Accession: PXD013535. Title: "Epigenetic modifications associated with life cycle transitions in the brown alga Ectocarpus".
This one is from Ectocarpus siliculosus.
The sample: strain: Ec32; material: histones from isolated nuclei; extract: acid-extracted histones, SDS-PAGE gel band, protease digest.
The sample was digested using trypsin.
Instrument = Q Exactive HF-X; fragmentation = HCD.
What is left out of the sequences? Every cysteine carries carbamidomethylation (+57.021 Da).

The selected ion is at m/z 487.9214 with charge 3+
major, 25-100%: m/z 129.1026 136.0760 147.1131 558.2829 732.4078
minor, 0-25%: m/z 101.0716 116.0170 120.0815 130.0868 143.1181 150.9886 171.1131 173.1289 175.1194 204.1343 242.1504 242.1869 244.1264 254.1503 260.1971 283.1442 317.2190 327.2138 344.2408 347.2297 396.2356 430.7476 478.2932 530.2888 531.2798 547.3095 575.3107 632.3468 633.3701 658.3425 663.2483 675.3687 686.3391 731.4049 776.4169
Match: RGLCAQTQAESLK
Certainty: 0.99
Lower-ranked matches: none
Modified residues: only the fixed ones
Elemental formula: C59H104N20O21S
Theoretical neutral mass: 1460.7406 Da
Explained intensity: 45%
Protein: 40S ribosomal protein S3 (Esi_0073_0071, D7G6B0)
Location: 90-102
Measured neutral mass: 1460.742 Da
Order not shown by the fragments: R1-L3, A9-E10
Fragment ions: 101.0716 Q immonium; 129.1026 y1-H2O+; 130.0868 y1-NH3+; 147.1131 y1+; 242.1869 y2-H2O+; 244.1264 b4++; 260.1971 y2+; 327.2138 b3+; 347.2297 y3+; 530.2888 y5-NH3+; 547.3095 y5+; 558.2829 b5+; 658.3425 y6-NH3+; 675.3687 y6+; 686.3391 b6+; 776.4169 y7+